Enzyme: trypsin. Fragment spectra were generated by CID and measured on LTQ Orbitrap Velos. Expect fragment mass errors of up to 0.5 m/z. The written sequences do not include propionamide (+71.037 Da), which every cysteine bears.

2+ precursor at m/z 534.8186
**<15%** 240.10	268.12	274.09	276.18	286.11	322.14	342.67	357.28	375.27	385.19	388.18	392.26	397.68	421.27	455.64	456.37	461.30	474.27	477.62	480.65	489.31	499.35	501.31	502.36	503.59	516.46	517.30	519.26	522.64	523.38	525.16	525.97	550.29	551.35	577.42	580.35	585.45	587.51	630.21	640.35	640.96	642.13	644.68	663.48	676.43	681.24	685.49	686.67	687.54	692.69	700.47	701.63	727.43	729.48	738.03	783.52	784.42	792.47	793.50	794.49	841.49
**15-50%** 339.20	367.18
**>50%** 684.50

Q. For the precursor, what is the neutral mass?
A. The expression (m/z − 1.00728) × 2 evaluates to 1067.623 Da.

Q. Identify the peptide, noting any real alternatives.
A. EGVVPLVVEK (confidence 99%)

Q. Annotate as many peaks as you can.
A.
375.27 → y3
684.50 → y6
783.52 → y7
286.11 → b3
385.19 → b4
793.50 → b8
367.18 → b4-H2O
676.43 → b7-H2O
525.97 → prec-H2O^2
685.49 → y6+i
784.42 → y7+i

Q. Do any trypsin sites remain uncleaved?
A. Zero.